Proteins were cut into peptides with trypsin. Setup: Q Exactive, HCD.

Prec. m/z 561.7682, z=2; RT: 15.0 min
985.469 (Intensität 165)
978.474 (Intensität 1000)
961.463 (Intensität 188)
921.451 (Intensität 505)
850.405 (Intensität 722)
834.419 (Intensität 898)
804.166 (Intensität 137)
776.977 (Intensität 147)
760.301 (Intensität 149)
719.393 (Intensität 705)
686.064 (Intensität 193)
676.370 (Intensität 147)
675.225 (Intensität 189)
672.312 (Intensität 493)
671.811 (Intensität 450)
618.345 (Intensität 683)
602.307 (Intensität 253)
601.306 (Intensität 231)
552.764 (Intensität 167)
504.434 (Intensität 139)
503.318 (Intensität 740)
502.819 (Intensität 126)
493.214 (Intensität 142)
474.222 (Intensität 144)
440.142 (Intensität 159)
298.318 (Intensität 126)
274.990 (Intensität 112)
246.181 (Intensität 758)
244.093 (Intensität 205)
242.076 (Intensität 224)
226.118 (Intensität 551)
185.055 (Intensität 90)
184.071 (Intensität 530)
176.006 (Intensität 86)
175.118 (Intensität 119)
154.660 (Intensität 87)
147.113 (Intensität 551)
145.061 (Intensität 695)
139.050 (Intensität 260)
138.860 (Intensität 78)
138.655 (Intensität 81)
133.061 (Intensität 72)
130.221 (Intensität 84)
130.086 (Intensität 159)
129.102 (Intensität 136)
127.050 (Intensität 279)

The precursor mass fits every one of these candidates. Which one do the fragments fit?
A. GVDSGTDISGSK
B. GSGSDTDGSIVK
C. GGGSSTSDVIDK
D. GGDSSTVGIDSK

Choose B, GSGSDTDGSIVK. Matched ions (b and y): 1 for A, 9 for B, 1 for C and 3 for D.

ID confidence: high, 99%
Marked peaks: 127.050 [b2-H2O]; 129.102 [y1-H2O]; 130.086 [y1-NH3]; 145.061 [b2]; 147.113 [y1]; 184.071 [b3-H2O]; 246.181 [y2]; 503.318 [y5]; 552.764 [precursor-H2O++]; 618.345 [y6]; 719.393 [y7]; 834.419 [y8]; 921.451 [y9]; 978.474 [y10]